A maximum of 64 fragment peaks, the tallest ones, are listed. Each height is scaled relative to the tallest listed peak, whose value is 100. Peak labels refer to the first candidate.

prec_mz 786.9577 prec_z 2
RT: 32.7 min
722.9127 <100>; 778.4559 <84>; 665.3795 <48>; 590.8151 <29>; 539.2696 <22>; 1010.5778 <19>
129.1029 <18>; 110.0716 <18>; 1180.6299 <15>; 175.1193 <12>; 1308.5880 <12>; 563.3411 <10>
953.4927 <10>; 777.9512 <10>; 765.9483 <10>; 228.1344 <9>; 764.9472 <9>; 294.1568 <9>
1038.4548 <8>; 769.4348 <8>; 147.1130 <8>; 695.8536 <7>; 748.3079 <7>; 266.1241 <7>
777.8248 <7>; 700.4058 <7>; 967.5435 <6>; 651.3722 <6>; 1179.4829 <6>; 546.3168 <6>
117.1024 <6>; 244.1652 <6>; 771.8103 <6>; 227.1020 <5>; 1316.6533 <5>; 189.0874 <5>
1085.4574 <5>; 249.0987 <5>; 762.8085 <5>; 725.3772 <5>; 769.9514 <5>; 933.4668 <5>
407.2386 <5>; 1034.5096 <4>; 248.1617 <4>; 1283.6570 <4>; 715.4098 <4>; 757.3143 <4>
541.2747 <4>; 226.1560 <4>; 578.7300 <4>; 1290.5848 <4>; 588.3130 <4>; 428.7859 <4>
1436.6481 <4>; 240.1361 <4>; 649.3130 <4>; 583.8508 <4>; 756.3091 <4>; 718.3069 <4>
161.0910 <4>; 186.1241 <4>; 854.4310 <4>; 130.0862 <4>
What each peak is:
110.0716 imm(H)
129.1029 a2
130.0862 y1-NH3
147.1130 y1
226.1560 y2-H2O
244.1652 y2
294.1568 b3
407.2386 b4
546.3168 b5-NH3
563.3411 b5
583.8508 y10++
665.3795 b12++
700.4058 y6
777.9512 p-H2O++
778.4559 p-NH3++
1010.5778 y9
What it could be:
- GVHLRPVNQTARPK: 90%
Modifications: none
Molecular formula: C68H117N25O18
Monoisotopic mass: 1571.9008 Da
Precursor error: +0.0 ppm
Matched intensity: 38%
Bond coverage: 6 of 13
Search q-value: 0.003
Observed mass: 1571.901 Da
Stretches of unproven order: G1-H3, P6-N8, Q9-R12

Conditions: Organisms in this study: Homo sapiens and Mus musculus. Cleavage enzyme: trypsin. The mass spectrometer was Q Exactive.